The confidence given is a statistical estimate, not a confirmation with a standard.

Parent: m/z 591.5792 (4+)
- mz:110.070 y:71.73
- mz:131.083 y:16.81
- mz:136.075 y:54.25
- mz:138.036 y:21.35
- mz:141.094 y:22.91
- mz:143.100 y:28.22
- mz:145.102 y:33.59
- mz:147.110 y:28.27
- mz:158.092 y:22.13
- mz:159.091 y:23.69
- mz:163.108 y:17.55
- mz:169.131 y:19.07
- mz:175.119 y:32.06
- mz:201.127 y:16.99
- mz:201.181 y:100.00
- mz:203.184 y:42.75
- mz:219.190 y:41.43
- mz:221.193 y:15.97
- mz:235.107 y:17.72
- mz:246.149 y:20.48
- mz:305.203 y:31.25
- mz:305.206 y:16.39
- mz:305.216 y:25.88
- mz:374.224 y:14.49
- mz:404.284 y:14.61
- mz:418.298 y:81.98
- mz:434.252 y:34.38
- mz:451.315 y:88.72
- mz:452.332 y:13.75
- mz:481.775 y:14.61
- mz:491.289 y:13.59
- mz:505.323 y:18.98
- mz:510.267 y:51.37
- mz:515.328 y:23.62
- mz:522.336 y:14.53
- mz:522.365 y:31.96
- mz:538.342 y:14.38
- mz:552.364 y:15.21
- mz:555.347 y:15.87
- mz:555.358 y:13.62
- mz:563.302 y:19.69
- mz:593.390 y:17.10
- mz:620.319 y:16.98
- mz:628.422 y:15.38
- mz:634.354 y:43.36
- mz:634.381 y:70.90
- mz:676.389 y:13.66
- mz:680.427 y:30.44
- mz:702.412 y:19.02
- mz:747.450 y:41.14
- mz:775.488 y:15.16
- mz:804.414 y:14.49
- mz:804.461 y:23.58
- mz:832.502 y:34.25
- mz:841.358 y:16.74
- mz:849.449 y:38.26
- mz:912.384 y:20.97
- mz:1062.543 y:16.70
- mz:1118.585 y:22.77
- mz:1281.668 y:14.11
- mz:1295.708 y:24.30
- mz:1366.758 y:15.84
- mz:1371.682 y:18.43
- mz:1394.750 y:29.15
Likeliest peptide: (+304.21)-LLTDGRDYGVHGFIVQLR
Reliability: low
Runners-up: (+304.21)-LITDGRDYGVHGFIVQLR (low)
Interpreted peaks (best match): 110.070 [imm H]; 136.075 [imm Y]; 158.092 [y1-NH3]; 175.119 [y1]; 418.298 [b1]; 515.328 [y4]; 628.422 [y5]; 747.450 [b4]; 775.488 [y6]; 804.461 [b5]; 832.502 [y7]; 1295.708 [b9]; 1366.758 [a10]; 1394.750 [b10]

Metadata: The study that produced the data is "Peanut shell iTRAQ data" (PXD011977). The sample under study is from Arachis hypogaea. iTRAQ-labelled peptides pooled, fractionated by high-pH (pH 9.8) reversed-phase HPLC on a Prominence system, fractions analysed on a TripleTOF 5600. Sample details: run type: fraction series; material: shell; extract: high-pH reversed-phase peptide fraction; itraq channels: mixed treatment conditions. Enzyme used for proteolysis: trypsin. MS/MS acquired on TripleTOF 5600.